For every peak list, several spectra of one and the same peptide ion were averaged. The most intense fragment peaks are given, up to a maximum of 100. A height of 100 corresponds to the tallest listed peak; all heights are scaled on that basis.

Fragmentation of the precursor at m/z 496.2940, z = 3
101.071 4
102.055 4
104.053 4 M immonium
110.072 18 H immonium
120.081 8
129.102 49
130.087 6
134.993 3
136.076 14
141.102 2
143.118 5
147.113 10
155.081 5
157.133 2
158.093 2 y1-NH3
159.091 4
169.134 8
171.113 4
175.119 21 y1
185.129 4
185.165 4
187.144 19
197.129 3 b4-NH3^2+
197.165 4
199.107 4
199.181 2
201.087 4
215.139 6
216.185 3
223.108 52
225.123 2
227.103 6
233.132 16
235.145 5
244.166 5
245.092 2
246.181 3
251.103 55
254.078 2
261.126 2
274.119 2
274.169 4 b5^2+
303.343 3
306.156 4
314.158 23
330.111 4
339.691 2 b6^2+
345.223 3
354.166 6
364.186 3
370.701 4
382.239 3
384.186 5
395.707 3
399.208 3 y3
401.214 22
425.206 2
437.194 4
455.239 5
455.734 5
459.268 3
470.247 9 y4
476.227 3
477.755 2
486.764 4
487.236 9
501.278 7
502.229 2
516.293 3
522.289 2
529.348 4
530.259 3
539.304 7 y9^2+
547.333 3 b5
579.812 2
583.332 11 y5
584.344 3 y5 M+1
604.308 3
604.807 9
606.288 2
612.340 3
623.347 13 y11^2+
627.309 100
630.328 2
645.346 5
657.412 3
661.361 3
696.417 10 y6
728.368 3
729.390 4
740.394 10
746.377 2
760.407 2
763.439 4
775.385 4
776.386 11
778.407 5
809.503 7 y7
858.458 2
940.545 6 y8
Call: KIPAHMIIIASHR
Confidence: confident, 99%
Modified residues: none; Intensity explained: 16%; Bond coverage: 9 of 12; Species: Escherichia coli

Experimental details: Species: Escherichia coli. The method of fragmentation was HCD.